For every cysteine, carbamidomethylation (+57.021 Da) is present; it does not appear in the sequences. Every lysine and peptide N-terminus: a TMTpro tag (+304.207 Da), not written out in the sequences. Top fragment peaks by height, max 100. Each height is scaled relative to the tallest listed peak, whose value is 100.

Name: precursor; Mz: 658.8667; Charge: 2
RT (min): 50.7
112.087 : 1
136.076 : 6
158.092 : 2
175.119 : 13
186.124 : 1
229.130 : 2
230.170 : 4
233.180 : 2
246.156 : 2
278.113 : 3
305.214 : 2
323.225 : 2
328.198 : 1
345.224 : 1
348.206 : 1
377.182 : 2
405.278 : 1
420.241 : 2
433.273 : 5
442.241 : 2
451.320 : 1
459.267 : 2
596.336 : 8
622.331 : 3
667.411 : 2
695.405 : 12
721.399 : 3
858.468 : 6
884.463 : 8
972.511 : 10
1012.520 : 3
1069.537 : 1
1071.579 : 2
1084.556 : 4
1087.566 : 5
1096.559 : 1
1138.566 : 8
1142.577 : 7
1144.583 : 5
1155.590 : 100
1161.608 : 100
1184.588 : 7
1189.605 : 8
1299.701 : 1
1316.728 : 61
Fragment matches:
175.119: y1
246.156: y2
345.224: y3
459.267: y4
622.331: y5
721.399: y6
884.463: y7
433.273: b1
596.336: b2
695.405: b3
858.468: b4
972.511: b5
1071.579: b6
158.092: y1-17
229.130: y2-17
328.198: y3-17
442.241: y4-17
405.278: a1
667.411: a3
1316.728: p
377.182: internal-VYN
112.087: imm. R-17
136.076: imm. Y
305.214: intact tag
Top candidate: QYVYNVAR (prob. 0.99)
Monoisotopic mass: 1315.7209 Da
Precursor mass error: -1.6 ppm
Intensity explained: 37%
Cleavages seen: 7 of 7
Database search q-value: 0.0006
Protein: Isovaleryl-CoA dehydrogenase, mitochondrial (Ivd, P12007)
Organism: Rattus norvegicus
Order not shown by the fragments: none

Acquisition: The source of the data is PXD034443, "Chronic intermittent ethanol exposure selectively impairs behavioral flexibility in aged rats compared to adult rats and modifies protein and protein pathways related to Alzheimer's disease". Sample organism: Rattus norvegicus. The sample: material: hippocampus; time: young adult (8 weeks old at start); tmt mix: ethanol gavage and water gavage rats; fraction: 4. Digestion enzyme: trypsin. Tandem mass spectra were obtained on Q Exactive HF.